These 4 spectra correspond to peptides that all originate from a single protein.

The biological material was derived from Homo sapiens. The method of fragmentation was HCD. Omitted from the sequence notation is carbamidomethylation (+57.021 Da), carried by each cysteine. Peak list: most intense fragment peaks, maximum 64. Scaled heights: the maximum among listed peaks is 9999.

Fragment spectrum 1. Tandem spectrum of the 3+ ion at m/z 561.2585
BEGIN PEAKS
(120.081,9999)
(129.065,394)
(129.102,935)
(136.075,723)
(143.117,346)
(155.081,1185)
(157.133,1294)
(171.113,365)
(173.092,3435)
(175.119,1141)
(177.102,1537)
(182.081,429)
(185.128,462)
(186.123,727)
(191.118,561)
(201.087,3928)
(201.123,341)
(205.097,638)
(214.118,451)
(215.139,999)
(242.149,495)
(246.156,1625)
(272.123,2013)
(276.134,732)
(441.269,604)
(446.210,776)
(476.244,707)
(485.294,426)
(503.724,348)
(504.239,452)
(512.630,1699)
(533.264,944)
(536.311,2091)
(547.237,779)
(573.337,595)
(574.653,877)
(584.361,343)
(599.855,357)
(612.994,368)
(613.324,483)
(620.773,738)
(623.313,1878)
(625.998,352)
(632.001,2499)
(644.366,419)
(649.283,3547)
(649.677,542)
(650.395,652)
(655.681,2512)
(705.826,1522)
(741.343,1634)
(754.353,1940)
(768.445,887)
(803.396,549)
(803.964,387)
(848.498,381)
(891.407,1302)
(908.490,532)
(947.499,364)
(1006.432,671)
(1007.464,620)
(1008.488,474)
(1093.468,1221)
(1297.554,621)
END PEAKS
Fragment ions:
y1	175.119
y2	246.156
y4	476.244
y5	623.313
y6	754.353
y7	891.407
y7^2+	446.210
y8	1006.432
y8^2+	503.724
y9	1093.468
y9^2+	547.237
y10^2+	620.773
y11	1297.554
y11^2+	649.283
y12^2+	705.826
y13^2+	741.343
b2	201.087
b3	272.123
a2	173.092
int LG-28	143.117
int AL-28	157.133
int LG	171.113
int GF-28	177.102
int AL	185.128
int GF	205.097
int ALG	242.149
F immonium	120.081
Best hit: AEALGFSDHMFTEAR
Conf.: 99%

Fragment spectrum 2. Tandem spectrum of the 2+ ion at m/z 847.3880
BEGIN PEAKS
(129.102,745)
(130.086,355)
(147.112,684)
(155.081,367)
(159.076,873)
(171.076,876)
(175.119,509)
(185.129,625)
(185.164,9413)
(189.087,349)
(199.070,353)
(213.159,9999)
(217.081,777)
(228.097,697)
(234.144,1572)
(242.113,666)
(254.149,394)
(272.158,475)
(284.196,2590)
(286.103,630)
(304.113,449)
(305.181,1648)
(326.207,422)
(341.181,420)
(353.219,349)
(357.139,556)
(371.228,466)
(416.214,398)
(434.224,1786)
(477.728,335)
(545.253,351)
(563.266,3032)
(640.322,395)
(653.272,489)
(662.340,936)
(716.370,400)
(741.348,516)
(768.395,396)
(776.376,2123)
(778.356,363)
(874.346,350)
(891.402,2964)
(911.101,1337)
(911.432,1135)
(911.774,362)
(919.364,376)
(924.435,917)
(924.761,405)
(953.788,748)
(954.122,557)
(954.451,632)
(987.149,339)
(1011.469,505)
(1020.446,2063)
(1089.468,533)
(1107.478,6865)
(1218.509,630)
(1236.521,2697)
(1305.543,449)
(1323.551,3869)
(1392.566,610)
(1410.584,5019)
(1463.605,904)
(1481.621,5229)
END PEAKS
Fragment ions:
y1	147.112
y2	234.144
y3	305.181
y4	434.224
y5	563.266
y6	662.340
y7	776.376
y8	891.402
y9	1020.446
y10	1107.478
y11	1236.521
y12	1323.551
y13	1410.584
y14	1481.621
b2	213.159
b3	284.196
b4	371.228
y1-18	129.102
y1-17	130.086
y4-18	416.214
y5-18	545.253
y10-18	1089.468
y11-18	1218.509
y12-18	1305.543
y12-18^2+	653.272
y13-18	1392.566
y14-18	1463.605
b4-18	353.219
a2	185.164
int AS	159.076
int LA	185.129
int SE-28	189.087
int SE-18	199.070
int SE	217.081
int LAS-18	254.149
int LAS	272.158
int SSE-18	286.103
int SSE	304.113
Best hit: VLASSESEDNVEEASK
Conf.: 99%

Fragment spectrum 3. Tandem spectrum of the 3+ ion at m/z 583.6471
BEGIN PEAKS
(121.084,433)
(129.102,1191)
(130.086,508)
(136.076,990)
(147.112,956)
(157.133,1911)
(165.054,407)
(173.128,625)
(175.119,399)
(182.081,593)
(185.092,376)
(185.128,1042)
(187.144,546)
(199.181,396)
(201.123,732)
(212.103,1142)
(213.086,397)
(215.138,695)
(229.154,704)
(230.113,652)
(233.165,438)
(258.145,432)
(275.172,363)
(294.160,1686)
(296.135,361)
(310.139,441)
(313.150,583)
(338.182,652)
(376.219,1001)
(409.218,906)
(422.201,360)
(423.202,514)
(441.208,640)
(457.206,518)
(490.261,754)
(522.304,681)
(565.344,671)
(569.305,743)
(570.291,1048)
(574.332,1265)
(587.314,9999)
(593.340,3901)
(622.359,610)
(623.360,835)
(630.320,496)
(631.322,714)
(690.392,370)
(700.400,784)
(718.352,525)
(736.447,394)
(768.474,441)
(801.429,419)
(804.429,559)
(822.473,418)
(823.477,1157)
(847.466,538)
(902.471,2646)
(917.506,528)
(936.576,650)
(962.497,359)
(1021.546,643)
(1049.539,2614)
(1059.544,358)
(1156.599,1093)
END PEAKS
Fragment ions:
y1	147.112
y2	275.172
y3	376.219
y4	490.261
y5	587.314
y5^2+	294.160
y6	700.400
y7	847.466
y8	962.497
y9	1059.544
y10	1156.599
b2	185.128
b5	522.304
b6	593.340
b7	690.392
b9	902.471
b10	1049.539
y1-18	129.102
y1-17	130.086
y2-17	258.145
y5-18	569.305
y5-17	570.291
a2	157.133
a6	565.344
a10	1021.546
int LS-28	173.128
int PD-28	185.092
int LS	201.123
int PN	212.103
int PD	213.086
int TQ	230.113
int SHA	296.135
int PPD	310.139
int PNT	313.150
int LSH	338.182
int LSHA	409.218
int PNTQ	441.208
int PPDF	457.206
Best hit: ALLSHAPPDFLPNTQK
Conf.: 99%

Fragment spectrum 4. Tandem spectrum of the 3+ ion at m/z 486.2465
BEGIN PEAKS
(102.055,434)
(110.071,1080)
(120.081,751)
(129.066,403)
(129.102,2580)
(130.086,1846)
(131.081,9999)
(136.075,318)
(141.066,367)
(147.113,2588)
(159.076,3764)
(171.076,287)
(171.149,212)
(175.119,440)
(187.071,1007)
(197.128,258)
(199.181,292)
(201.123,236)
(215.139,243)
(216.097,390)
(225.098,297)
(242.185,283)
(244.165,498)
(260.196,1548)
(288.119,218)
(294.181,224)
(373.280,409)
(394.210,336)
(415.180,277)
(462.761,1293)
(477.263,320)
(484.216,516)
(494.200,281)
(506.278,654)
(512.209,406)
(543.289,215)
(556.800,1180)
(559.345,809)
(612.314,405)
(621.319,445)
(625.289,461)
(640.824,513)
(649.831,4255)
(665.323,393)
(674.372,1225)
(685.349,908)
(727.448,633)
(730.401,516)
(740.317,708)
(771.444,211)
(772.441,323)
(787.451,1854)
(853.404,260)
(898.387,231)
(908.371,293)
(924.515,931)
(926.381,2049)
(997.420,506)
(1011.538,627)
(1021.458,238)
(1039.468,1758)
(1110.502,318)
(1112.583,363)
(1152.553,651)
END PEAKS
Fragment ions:
y1	147.113
y2	260.196
y3	373.280
y5	559.345
y6	674.372
y7	787.451
y8	924.515
y8^2+	462.761
y9	1011.538
y9^2+	506.278
y10	1112.583
y10^2+	556.800
y11^2+	621.319
y12^2+	649.831
y13^2+	685.349
b2	159.076
b3	216.097
b9	898.387
y1-18	129.102
y1-17	130.086
y2-18	242.185
y11-18^2+	612.314
y12-18^2+	640.824
b2-18	141.066
a2	131.081
int AG	129.066
int GE	187.071
int SH	225.098
int GET	288.119
int LDGE	415.180
E immonium	102.055
H immonium	110.071
Best hit: SAGETSHLDGEILK
Conf.: 99%

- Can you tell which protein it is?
  Collagen alpha-6(VI) chain (COL6A6, A6NMZ7).